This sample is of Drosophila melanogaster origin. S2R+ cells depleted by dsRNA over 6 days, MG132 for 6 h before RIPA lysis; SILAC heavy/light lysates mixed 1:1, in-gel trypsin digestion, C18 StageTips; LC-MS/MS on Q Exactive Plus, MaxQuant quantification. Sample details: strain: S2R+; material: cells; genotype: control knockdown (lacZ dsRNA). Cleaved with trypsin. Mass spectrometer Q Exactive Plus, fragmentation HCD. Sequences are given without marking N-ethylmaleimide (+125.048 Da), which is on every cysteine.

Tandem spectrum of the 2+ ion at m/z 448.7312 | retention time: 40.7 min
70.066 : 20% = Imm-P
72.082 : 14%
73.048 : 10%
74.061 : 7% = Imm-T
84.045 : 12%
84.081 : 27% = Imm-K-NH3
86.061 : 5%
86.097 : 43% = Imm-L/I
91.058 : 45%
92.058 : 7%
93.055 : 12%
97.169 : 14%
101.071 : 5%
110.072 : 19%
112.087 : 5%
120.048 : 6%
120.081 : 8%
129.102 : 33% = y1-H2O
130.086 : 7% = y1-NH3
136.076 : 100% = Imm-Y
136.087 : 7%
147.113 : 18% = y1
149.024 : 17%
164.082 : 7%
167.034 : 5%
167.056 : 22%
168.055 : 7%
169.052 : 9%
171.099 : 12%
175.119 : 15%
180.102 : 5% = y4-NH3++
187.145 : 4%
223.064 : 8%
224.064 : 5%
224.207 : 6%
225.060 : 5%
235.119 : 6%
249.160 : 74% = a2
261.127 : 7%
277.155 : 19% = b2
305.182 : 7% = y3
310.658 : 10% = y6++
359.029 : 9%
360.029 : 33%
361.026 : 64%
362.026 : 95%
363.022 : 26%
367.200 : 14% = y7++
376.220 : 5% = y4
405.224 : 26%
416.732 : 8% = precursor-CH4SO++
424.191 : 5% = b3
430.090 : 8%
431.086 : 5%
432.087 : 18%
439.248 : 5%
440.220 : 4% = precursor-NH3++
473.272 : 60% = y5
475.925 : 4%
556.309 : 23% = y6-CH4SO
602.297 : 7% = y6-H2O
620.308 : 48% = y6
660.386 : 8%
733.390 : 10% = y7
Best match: YLM(ox)PAGTK (very strong)
Mods: oxidation on M3
Chemical formula: C40H65N9O12S
Mass error: +0.6 ppm
Explained intensity: 48%
Protein match: Transmembrane protein 14 homolog (CG5532, Q9W1K0)
Protein positions: 103-110
Taxon: Drosophila melanogaster
Precursor neutral mass: 895.448 Da
Residues the ladder does not order: G6-T7